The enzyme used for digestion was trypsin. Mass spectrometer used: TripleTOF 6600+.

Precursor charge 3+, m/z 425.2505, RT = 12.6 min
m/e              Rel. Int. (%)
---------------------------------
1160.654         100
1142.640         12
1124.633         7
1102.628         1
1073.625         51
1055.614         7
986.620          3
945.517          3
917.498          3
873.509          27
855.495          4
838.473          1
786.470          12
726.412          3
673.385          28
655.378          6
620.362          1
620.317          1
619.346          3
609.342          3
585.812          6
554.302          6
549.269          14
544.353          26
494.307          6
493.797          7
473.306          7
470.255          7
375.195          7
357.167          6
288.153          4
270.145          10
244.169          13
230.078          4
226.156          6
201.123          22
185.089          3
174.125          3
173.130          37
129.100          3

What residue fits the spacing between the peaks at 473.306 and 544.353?
Measured gap 71.047 versus residue mass 71.037: a match to alanine (A).

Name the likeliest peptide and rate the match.
ISSLSLEATKPK, 0.99

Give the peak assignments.
173.130: a2
201.123: b2
226.156: y2-H2O
244.169: y2
270.145: b3-H2O
288.153: b3
470.255: b5-H2O
473.306: y4
493.797: y9++
544.353: y5
655.378: y6-H2O
673.385: y6
786.470: y7
855.495: y8-H2O
873.509: y8
1055.614: y10-H2O
1073.625: y10
1142.640: y11-H2O
1160.654: y11

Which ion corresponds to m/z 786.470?
The ion observed at m/z 786.470 is y7. It represents the last 7 residues (LEATKPK), charge 1+.